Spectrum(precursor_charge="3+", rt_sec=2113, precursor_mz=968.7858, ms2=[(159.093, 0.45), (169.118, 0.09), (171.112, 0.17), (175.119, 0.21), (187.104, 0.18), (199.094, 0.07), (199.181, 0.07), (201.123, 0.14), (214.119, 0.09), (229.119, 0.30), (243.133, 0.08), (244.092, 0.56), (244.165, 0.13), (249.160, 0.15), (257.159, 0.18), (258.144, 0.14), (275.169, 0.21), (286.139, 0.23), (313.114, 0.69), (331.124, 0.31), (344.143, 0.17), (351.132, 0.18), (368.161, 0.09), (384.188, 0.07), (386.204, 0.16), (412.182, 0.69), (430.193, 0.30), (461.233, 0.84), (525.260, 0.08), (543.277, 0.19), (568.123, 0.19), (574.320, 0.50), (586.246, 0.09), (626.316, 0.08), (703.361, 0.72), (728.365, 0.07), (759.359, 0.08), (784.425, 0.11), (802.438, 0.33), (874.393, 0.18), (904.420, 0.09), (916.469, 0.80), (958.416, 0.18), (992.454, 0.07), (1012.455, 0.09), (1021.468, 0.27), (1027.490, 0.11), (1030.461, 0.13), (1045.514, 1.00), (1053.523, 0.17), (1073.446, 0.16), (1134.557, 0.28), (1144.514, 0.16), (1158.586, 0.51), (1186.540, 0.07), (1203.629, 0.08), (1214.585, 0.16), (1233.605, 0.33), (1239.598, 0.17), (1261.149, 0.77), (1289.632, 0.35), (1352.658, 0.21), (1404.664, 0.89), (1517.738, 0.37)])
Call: DQSVLTDGDVNNEIDMLENVEIGEQK
Confidence: 99%
Chemical formula: C119H194N32O50S
Calculated mass: 2903.3342 Da
Intensity explained: 67%
Measured neutral mass: 2903.336 Da
Order not fixed by the main ion series: D1-Q2, T6-D7, G8-V10, N12-E13, G23-E24, Q25-K26
Labelled peaks: 171.112: int IG, 201.123: int ID-CO, 214.119: int VN, 229.119: int ID, 243.133: int EI, 244.092: b2, 257.159: y2-H2O, 258.144: y2-NH3, 275.169: y2, 313.114: b3-H2O, 331.124: b3, 386.204: y3-H2O, 412.182: b4-H2O, 430.193: b4, 461.233: y4, 525.260: b5-H2O, 543.277: b5, 574.320: y5, 626.316: b6-H2O, 703.361: y6, 759.359: b7, 784.425: y7-H2O, 802.438: y7, 916.469: y8, 1012.455: b10-H2O, 1027.490: y9-H2O, 1030.461: b10, 1045.514: y9, 1144.514: b11, 1158.586: y10, 1289.632: y11, 1404.664: y12, 1517.738: y13

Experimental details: The specimen is from Arabidopsis thaliana. Proteins were subjected to digestion with trypsin.